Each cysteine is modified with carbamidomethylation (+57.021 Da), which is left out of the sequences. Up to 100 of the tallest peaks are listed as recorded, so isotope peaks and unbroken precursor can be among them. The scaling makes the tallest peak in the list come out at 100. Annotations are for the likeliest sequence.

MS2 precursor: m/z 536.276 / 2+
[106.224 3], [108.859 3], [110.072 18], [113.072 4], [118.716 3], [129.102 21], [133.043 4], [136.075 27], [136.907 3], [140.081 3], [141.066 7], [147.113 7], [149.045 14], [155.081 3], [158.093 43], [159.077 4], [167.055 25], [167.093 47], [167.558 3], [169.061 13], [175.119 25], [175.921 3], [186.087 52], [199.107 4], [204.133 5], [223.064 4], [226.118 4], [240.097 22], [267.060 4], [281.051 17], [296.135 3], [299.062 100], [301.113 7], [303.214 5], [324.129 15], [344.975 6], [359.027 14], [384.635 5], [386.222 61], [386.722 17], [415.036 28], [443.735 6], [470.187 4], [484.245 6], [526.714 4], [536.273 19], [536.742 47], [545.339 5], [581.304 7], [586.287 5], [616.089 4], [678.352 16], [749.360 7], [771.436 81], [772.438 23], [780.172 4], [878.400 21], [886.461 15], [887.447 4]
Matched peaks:
y_1 +R	175.119
y_2 +K	303.214
y_4 +EL	545.339
y_6 +PE	771.436
y_6^2+	386.222
y_7 +D	886.461
y_7^2+	443.735
b_2 +NA	186.087
b_3 +D	301.113
b_2-NH3	169.061
a_2	158.093
p^2+	536.273
y_6^2+ isotope	386.722
y_6 isotope	772.438
Putative peptide: NADPEELKR, very strong, 99%
Mods: none
Calculated monoisotopic mass: 1070.5356 Da
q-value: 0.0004
Protein match: Collagen alpha-1(VII) chain (COL7A1, Q02388)
Position in protein: 177-185
Taxon: Homo sapiens
Neutral mass: 1070.537 Da
Order taken from the database: N1-A2, P4-E5, E6-L7

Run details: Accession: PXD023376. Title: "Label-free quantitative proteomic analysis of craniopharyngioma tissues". Sample species: Homo sapiens. The digest was prepared with trypsin. The measurements used Q Exactive Plus as the mass spectrometer and HCD for fragmentation.